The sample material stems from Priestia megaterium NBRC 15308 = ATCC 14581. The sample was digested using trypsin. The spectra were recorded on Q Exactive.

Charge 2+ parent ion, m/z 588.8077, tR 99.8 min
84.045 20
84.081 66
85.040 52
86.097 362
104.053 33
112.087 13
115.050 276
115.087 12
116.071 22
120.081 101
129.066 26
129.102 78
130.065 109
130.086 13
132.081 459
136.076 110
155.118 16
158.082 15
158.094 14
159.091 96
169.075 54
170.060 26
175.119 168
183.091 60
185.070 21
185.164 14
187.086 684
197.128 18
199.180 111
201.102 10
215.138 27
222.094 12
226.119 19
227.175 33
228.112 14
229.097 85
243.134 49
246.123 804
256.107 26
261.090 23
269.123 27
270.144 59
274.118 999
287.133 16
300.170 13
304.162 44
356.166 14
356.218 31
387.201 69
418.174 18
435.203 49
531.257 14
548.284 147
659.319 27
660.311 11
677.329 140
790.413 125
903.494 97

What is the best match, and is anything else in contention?
SWLIELMER (very strong)

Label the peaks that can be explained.
84.05 → imm(E-H2O)
86.10 → imm(L/I)
104.05 → imm(M)
112.09 → imm(R-NH3)
158.09 → y1-NH3
159.09 → imm(W)
175.12 → y1
199.18 → int LI-CO
215.14 → int IE-CO
227.18 → int LI
243.13 → int IE
246.12 → a2
256.11 → b2-H2O
261.09 → int ME
274.12 → b2
287.13 → y2-NH3
300.17 → int WL
304.16 → y2
356.22 → int LIE
387.20 → b3
418.17 → y3-NH3
435.20 → y3
531.26 → y4-NH3
548.28 → y4
659.32 → y5-H2O
677.33 → y5
790.41 → y6
903.49 → y7